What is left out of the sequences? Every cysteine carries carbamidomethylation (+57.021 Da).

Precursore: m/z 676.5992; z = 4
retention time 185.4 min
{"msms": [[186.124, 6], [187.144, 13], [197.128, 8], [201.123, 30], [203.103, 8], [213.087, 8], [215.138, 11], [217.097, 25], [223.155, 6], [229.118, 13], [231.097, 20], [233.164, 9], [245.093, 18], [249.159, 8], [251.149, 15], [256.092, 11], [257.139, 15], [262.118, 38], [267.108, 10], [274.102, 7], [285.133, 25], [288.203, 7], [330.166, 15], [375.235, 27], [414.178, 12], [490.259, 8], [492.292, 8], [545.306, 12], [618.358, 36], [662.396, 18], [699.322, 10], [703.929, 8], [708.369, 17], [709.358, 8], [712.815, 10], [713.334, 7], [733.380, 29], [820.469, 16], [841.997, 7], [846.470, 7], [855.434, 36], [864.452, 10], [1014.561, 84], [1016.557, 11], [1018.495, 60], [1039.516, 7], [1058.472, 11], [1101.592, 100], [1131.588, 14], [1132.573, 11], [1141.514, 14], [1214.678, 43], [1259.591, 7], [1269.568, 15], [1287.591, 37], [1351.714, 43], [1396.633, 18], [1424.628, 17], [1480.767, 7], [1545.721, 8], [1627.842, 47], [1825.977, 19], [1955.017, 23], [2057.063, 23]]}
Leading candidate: FNASDITEVVFEHLSPAIDKDSIR [confident, 99%]
Modifications: none
Calculated mass: 2702.3552 Da
Explained intensity: 62%
Residues whose order the peaks leave open: F1-N2, A3-T7, P16-A17, I23-R24
Marked peaks:
288.20,y(2) +IR
375.24,y(3) +S
490.26,y(4) +D
618.36,y(5) +K
733.38,y(6) +D
846.47,y(7) +I
1014.56,y(9) +PA
1101.59,y(10) +S
1214.68,y(11) +L
1351.71,y(12) +H
1480.77,y(13) +E
1627.84,y(14) +F
1825.98,y(16) +VV
1955.02,y(17) +E
262.12,b(2) +FN
855.43,y(15)-NH3^2
245.09,b(2)-NH3
187.14,int IT-CO
197.13,int IT-H2O
201.12,int LS
203.10,int TE-CO
213.09,int TE-H2O
215.14,int IT
223.16,int HL-CO
229.12,int DI
231.10,int TE
251.15,int HL
256.09,int ASD-H2O
267.11,int EH
274.10,int ASD
330.17,int DIT
414.18,int FEH
Probable co-eluting peptide: HFGSYVTHETQHFIYFYLQER (4+), giving b(2) 285.13, y(4) 545.31, y(5) 708.37, y(7) 1018.50, b(9) 1058.47, y(8) 1131.59, b(12) 1424.63

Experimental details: Species of origin: Schistosoma mansoni. Enzyme used for proteolysis: trypsin.